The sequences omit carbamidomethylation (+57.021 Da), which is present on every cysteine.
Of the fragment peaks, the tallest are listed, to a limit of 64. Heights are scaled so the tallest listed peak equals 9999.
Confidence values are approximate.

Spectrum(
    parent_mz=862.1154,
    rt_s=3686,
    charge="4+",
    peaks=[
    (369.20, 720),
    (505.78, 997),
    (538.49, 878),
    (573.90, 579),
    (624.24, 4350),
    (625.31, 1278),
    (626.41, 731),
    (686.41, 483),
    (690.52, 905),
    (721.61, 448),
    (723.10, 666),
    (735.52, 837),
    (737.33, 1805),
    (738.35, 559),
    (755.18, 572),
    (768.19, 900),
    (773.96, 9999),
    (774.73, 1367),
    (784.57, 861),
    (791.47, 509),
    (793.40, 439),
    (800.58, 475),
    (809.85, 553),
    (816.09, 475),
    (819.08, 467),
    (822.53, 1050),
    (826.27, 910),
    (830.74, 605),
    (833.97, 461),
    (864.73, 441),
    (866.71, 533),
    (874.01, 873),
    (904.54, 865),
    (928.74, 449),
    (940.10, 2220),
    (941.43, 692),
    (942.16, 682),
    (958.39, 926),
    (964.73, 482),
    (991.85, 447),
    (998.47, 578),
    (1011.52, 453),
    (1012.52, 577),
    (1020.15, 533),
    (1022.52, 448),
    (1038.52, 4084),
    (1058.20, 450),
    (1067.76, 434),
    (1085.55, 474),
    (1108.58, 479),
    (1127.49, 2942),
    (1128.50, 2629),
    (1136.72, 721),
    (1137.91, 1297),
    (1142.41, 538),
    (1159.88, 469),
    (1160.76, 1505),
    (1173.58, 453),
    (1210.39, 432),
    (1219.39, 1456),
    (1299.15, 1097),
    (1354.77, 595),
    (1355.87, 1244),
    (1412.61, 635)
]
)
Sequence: DCNCLHVVEPM[Oxidation]PVPGHDVEAYCLLCECR - fairly confident, 90%
Monoisotopic mass: 3444.4488 Da
Backbone bonds with an ion: 7 of 27
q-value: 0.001
Precursor neutral mass: 3444.432 Da
Matched peaks:
| m/z | ion |
|---|---|
| 369.20 | y5++ |
| 505.78 | y7++ |
| 624.24 | y4 |
| 625.31 | y4 iso1 |
| 737.33 | y5 |
| 738.35 | y5 iso1 |
| 773.96 | y19+++ |
| 784.57 | b13++ |
| 940.10 | y15++ |
| 998.47 | b8 |
| 1127.49 | b9 |
| 1128.50 | b9 iso1 |
| 1173.58 | y8 |

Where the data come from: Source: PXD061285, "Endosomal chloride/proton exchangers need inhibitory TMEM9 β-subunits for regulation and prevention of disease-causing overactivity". Origin (species): Mus musculus. Brain membranes solubilized in ComplexioLyte 47, antibody affinity purification on magnetic beads, short SDS-PAGE, gel cut into >50 and <50 kDa sections, in-gel trypsin digestion; nano-C18 LC, Orbitrap Elite positive mode, CID top-10 DDA. The protease used was trypsin. Fragmentation: CID; instrument: LTQ Orbitrap Elite. The fragment scans are low resolution (about ±0.5 m/z).